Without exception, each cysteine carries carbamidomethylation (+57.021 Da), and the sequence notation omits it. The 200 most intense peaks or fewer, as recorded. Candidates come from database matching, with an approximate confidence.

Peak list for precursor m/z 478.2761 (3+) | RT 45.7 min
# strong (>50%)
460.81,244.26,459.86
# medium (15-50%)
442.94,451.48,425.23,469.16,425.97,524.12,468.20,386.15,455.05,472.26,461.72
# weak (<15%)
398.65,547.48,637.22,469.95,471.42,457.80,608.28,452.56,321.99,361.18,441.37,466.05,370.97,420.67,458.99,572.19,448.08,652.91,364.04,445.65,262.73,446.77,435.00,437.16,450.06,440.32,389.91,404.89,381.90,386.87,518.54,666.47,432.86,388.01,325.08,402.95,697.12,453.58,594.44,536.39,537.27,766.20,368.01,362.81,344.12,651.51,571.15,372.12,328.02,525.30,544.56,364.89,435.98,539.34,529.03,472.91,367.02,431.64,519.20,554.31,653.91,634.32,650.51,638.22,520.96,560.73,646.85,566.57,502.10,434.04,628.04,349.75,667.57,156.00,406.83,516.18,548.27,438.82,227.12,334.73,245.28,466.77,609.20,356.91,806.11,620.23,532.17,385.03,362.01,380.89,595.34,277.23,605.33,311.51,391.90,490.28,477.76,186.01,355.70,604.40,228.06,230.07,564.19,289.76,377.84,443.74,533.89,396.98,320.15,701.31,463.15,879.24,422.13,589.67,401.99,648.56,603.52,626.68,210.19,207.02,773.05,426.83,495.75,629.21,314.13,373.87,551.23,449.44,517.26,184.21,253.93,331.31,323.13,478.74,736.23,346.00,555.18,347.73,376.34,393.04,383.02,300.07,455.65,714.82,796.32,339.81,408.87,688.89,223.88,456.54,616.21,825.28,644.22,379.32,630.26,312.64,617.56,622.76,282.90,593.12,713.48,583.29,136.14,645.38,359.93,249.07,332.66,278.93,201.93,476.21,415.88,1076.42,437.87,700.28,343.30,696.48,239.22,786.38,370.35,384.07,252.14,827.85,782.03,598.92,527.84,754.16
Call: KTKPVLEIYADR (good)
Mods: none | Molecular formula: C65H109N17O19 | Calculated mass: 1431.8086 Da | Mass error: -1.5 ppm | Explained intensity: 11% | Bonds covered: 8 of 11 | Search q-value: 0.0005 | Measured neutral mass: 1431.806 Da | Stretches of unproven order: K3-V5, D11-R12
Peak annotations:
b2: 230.07
y4^2+: 262.73
y3: 361.18
y3 isotope: 362.01
b7^2+: 398.65
b4 or b8^2+: 455.05
precursor-H2O^3+: 472.26
y4: 524.12
y4 isotope: 525.30
b5: 554.31
b5 isotope: 555.18
b10^2+: 572.19
y5: 637.22
y5 isotope: 638.22
y11^2+: 652.91
y6: 766.20

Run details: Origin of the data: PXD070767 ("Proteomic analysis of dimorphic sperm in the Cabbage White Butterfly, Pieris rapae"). The sample derives from Pieris rapae rapae. The study characterizes the sperm proteome of the Cabbage White butterfly, comparing fertilizing eupyrene sperm with anucleate apyrene sperm. Sperm morphs were separated by panning from wild-caught adult males, pooled three males per biological replicate (six per morph), and analyzed label-free with technical replicates. Sperm from ejaculatory duct separated by panning in PBS with protease inhibitor, pelleted; tryptic peptides on 50 cm PepMap C18, 240 min gradient, Orbitrap Fusion Lumos DDA positive mode, CID MS2; label-free quantification in Proteome Discoverer 2.4. The sample: health: wild-caught adult male. The proteins had been digested by trypsin. The measurements used Orbitrap Fusion Lumos as the mass spectrometer and CID for fragmentation. The fragment scans are low resolution (about ±0.5 m/z).